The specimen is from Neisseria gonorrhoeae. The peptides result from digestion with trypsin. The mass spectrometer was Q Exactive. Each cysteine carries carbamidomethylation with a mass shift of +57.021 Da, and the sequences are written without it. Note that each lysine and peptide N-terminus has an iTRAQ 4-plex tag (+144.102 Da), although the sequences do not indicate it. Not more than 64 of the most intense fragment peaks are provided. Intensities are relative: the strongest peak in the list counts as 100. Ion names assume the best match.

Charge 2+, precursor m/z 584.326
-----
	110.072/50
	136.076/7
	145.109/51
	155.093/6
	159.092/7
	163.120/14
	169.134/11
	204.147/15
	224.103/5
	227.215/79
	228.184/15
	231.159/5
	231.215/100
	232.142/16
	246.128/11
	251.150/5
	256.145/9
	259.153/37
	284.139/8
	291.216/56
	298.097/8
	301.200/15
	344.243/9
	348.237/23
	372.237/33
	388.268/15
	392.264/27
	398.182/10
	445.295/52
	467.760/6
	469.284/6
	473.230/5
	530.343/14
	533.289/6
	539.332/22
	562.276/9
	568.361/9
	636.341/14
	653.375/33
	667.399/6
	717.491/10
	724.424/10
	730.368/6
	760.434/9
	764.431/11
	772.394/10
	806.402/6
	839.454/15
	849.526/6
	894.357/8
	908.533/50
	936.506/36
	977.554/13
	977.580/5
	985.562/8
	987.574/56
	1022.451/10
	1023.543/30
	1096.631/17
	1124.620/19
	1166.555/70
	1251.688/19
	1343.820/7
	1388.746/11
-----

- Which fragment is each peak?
  m/z 145.109: tag ion
m/z 159.092: W immonium
m/z 204.147: a1
m/z 232.142: b1
m/z 291.216: y1
m/z 301.200: a2
m/z 392.264: y2
m/z 398.182: PWN internal
m/z 539.332: y3
m/z 653.375: y4
m/z 839.454: y5
m/z 936.506: y6

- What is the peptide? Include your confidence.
  SPWNFTK
Reliability: 0.99
Competing matches: nothing close
Likely co-fragmented peptide: MNTAPAYVPLTKPSEVGK/4 at m/z 584.58, with y2 348.237, b4 562.276, b6 730.368, y6 760.434, y10 1343.820